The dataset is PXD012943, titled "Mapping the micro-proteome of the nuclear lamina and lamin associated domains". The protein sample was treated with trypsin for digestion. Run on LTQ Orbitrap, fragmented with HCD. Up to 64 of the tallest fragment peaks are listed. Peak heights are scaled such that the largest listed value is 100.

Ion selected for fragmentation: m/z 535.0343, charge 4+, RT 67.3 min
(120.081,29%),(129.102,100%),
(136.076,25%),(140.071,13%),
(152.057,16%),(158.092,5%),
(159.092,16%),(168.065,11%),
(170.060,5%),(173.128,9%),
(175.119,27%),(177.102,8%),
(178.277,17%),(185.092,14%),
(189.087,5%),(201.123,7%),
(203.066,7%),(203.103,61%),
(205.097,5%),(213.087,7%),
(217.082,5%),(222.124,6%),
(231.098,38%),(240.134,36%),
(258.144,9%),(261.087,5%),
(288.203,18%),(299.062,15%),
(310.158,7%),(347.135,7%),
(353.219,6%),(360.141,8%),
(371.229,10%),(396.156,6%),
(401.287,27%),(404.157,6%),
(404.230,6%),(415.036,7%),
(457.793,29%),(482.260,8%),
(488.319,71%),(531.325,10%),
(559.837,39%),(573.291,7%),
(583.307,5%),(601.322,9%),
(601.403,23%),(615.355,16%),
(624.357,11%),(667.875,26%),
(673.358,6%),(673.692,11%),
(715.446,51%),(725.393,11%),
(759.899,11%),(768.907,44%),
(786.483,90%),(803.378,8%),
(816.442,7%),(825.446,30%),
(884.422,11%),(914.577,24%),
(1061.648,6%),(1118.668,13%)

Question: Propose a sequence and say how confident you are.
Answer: TEEKISDSEGFKANLSLLR
Reliability: almost certain

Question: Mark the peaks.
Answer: y1 (175.119), y2 (288.203), y3 (401.287), y4 (488.319), y5 (601.403), y6 (715.446), y7 (786.483), y8 (914.577), y8++ (457.793), y9 (1061.648), y9++ (531.325), y10 (1118.668), y10++ (559.837), y11++ (624.357), y12++ (667.875), y13++ (725.393), y14++ (768.907), y15++ (825.446), b2 (231.098), b3 (360.141), b5 (601.322), b7 (803.378), y1-NH3 (158.092), y11-H2O++ (615.355), y14-H2O++ (759.899), y15-H2O++ (816.442), b2-H2O (213.087), b5-H2O (583.307), a2 (203.103), internal-IS-CO (173.128), internal-GF-CO (177.102), internal-SE-CO (189.087), internal-IS (201.123), internal-SD (203.066), internal-GF (205.097), internal-SE (217.082), internal-EK-H2O (240.134), internal-EK (258.144), internal-EKI-H2O (353.219), internal-EKI (371.229), internal-GFKA (404.230), immonium F (120.081)

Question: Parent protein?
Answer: Splicing factor, proline- and glutamine-rich (Sfpq, Q8VIJ6), residues 260 to 278.

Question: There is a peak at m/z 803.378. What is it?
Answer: What appears at m/z 803.378 is b7, namely the first 7 residues (TEEKISD), charge 1+.